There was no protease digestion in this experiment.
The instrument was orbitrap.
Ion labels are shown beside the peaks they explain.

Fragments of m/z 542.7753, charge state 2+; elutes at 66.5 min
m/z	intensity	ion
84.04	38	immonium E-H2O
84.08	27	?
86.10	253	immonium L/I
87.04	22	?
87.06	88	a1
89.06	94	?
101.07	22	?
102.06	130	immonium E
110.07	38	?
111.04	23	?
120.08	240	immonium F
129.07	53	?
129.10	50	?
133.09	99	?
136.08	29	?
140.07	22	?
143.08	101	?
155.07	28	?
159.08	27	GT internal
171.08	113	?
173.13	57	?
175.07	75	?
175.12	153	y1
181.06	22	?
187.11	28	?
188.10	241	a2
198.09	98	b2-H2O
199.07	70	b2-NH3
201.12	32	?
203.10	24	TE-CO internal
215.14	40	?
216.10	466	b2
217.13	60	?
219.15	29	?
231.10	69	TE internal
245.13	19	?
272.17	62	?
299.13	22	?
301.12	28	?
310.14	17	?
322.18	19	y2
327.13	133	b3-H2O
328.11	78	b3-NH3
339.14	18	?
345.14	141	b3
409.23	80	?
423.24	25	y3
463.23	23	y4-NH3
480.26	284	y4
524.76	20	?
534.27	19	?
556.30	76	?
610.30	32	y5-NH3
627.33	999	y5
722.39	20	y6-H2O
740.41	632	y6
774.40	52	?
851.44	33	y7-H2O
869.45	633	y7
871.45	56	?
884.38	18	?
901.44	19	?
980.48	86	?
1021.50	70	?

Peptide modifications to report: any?
No, there is none to report.

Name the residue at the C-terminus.
R, that is, arginine.

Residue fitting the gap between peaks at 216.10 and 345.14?
Observed difference: 129.04. Matching residue: glutamate (E). Residue mass: 129.04.

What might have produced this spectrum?
1. NTEIFGTFR: high

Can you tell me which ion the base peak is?
m/z 627.33: y5, the last 5 residues (FGTFR), charge 1+.

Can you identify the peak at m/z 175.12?
The signal at m/z 175.12 corresponds to y1, namely the last residue (R), charge 1+.

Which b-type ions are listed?
b2 and b3.